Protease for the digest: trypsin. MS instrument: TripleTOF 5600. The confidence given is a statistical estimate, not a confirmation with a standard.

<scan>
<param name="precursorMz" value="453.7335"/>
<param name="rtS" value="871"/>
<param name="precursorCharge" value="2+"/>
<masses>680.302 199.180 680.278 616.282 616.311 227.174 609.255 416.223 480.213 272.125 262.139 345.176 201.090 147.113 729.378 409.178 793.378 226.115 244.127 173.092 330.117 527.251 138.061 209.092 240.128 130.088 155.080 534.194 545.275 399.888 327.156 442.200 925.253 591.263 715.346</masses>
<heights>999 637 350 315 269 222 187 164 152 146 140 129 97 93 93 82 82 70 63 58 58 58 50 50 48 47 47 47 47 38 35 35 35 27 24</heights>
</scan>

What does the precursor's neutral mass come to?
Using (m/z − 1.00728) × 2, the mass is 905.452 Da.

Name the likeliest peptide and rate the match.
LIAEAM(ox)DK
P(correct): 99%
Alternative assignments: -

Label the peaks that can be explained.
680.30 (y6) | 199.18 (a2) | 227.17 (b2) | 609.26 (y5) | 480.21 (y4) | 272.13 (internal AEA) | 262.14 (y2) | 345.18 (y3-CH4SO) | 201.09 (internal AE) | 147.11 (y1) | 729.38 (y7-CH4SO) | 409.18 (y3) | 793.38 (y7) | 244.13 (y2-H2O) | 173.09 (internal AE-CO) | 130.09 (y1-NH3)

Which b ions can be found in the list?
b2.

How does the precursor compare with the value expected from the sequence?
The error is -0.4 ppm, given a calculated m/z of 453.7337.

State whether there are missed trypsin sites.
The peptide contains none.

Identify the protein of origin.
Chaperonin GroEL 2 (groEL2, A0QQU5, Mycolicibacterium smegmatis), residues 159 to 166 (shared; other genes: 2).